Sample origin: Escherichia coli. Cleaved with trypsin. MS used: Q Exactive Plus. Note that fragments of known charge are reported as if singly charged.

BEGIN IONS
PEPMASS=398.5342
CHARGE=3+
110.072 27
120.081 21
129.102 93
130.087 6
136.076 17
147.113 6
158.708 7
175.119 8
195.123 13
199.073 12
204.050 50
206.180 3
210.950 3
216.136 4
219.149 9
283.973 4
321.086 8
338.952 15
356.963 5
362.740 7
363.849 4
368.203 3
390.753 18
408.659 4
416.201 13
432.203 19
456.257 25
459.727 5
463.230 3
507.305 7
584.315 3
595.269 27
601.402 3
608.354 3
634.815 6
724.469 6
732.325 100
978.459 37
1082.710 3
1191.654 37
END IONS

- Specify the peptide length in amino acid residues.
  Its length is 9 residues.

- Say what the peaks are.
  imm. H: 110.072
imm. F: 120.081
imm. Y: 136.076
y1: 175.119
b2: 216.136
y6 2+: 416.201
y3: 432.203
y4: 595.269
y5: 732.325
y7: 978.459

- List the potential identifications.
  * SKFVHYC[Carbamidomethyl]PR: 99%

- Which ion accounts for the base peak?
  For m/z 732.325, the assignment is y5: the last 5 residues (HYCPR), charge 1+.

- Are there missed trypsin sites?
  It contains 1, located after K2.